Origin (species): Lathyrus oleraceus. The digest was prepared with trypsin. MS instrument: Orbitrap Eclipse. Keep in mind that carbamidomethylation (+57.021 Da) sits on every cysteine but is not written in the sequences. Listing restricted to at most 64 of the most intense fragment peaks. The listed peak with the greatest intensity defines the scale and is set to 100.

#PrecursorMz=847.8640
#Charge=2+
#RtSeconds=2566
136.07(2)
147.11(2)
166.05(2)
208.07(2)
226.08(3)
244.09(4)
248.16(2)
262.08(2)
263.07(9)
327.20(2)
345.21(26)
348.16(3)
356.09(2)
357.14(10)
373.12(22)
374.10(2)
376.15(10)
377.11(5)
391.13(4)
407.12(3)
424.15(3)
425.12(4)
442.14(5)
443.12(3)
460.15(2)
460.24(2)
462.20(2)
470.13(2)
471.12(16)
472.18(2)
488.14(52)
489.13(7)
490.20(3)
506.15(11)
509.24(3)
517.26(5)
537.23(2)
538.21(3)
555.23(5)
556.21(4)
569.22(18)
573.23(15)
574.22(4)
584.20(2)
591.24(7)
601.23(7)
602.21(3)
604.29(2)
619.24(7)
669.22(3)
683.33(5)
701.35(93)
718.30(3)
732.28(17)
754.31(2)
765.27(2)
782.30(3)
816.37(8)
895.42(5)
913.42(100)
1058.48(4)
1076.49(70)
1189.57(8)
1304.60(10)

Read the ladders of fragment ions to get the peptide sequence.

Charge 2+ and m/z 847.8640 put the neutral mass of the precursor at 1693.713 Da.

y series read C-terminus first; origin at water plus a proton (19.018):
y1 147.11: +128.09 = K
y2 248.16: +101.05 = T
y3 345.21: +97.05 = P
y4 460.24: +115.03 = D
y5 517.26: +57.02 = G
y6 604.29: +87.03 = S
y7 701.35: +97.06 = P
y8 816.37: +115.02 = D
y9 913.42: +97.05 = P
y10 1076.49: +163.07 = Y
y11 1189.57: +113.08 = L/I
y12 1304.60: +115.03 = D
The last y ion falls 390.12 short of MH+, which corresponds to unidentified residues

Take a proton (1.007) as the start and read the b series from the N-terminus:
b2 244.09: +243.08 = perhaps D + Q, or E + N, or G + W (order unknown)
b3 391.13: +147.04 = M(+15.99)
b4 506.15: +115.02 = D
b5 619.24: +113.09 = L/I
b6 782.30: +163.06 = Y

What the steps support is [243.08]M(+15.99)DLYPDPSGDPTK; they leave the rest open. Mass does not tell L from I, so L stands for either.

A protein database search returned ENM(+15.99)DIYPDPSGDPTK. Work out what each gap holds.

EN accounts for the 243.08 gap (calc. 243.086).
Whole peptide: calculated 1693.714 Da, measured 1693.713.

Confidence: 99%
Fragment annotation: immonium Y (136.07), y1+ (147.11), b2-H2O+ (226.08), b2+ (244.09), y2+ (248.16), internal NM(+15.99) (262.08), internal M(+15.99)D (263.07), y3-H2O+ (327.20), y3+ (345.21), internal DPSG (357.14), b3-H2O+ (373.12), b3-NH3+ (374.10), internal M(+15.99)DI (376.15), internal NM(+15.99)D (377.11), b3+ (391.13), y4+ (460.24), b4-H2O+ (488.14), b4-NH3+ (489.13), internal NM(+15.99)DI (490.20), b4+ (506.15), y5+ (517.26), internal PDPSGD (569.22), a5+ (591.24), b5-H2O+ (601.23), b5-NH3+ (602.21), y6+ (604.29), b5+ (619.24), y7-H2O+ (683.33), y7+ (701.35), b6-CH4SO+ (718.30), a6+ (754.31), b6-NH3+ (765.27), b6+ (782.30), y8+ (816.37), y9-H2O+ (895.42), y9+ (913.42), y10-H2O+ (1058.48), y10+ (1076.49), y11+ (1189.57), y12+ (1304.60)